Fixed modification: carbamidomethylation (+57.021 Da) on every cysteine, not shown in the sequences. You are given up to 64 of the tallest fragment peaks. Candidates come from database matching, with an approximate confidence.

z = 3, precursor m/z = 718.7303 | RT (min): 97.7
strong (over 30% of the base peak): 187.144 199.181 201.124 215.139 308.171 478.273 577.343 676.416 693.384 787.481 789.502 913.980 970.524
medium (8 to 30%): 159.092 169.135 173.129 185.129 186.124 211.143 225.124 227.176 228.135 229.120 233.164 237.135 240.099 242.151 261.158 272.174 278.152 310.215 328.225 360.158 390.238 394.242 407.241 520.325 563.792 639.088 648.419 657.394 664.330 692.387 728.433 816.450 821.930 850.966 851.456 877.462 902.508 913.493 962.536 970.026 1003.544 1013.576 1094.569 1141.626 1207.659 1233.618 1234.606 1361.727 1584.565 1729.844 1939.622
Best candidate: TLLALFTDHQ(deam)WVAPAVATAK (likely, 70%)
Precursor neutral mass: 2153.169 Da
Labelled peaks: 159.09 Imm-W, 187.14 a2, 201.12 y2-NH3, 215.14 b2, 242.15 internal AVA, 310.22 b3-H2O, 328.23 b3, 390.24 y4, 657.39 y7, 664.33 b11²⁺, 728.43 y8, 821.93 y15²⁺, 913.98 y17²⁺, 970.52 y18²⁺, 1013.58 y10

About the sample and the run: Species of origin: Mus musculus. Cleaved with trypsin. Spectra from Q Exactive, fragmentation method HCD.